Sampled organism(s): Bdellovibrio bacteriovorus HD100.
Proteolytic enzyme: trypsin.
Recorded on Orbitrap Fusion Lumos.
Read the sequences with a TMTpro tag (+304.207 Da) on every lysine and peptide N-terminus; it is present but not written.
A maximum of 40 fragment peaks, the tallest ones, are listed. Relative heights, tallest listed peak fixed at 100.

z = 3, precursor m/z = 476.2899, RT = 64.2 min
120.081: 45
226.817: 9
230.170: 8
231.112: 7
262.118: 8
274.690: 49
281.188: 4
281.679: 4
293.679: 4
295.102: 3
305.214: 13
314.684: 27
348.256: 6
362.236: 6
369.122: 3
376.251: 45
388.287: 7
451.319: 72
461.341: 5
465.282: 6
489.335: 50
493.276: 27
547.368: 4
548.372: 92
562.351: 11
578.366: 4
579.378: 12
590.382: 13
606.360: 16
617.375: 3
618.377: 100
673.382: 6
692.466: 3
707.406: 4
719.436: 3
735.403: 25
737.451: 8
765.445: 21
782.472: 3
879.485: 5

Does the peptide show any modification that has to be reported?
No, none to report.

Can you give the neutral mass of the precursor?
1425.848 Da, from (m/z − 1.00728) × 3.

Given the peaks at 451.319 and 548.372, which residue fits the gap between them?
That is a gap of 97.053, so it matches proline (P) (residue mass 97.053).

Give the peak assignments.
imm F 120.081, int. FN 262.118, y2^2+ 274.690, cleaved tag 305.214, a1 348.256, b1 376.251, y1 451.319, a2 461.341, b2 489.335, y2 548.372, a3 590.382, b3 618.377, a4 737.451, b4 765.445, b5 879.485

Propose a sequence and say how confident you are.
ALEFNPK (98%)

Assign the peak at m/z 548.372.
The ion at m/z 548.372 is y2, corresponding to the last 2 residues (PK), charge 1+.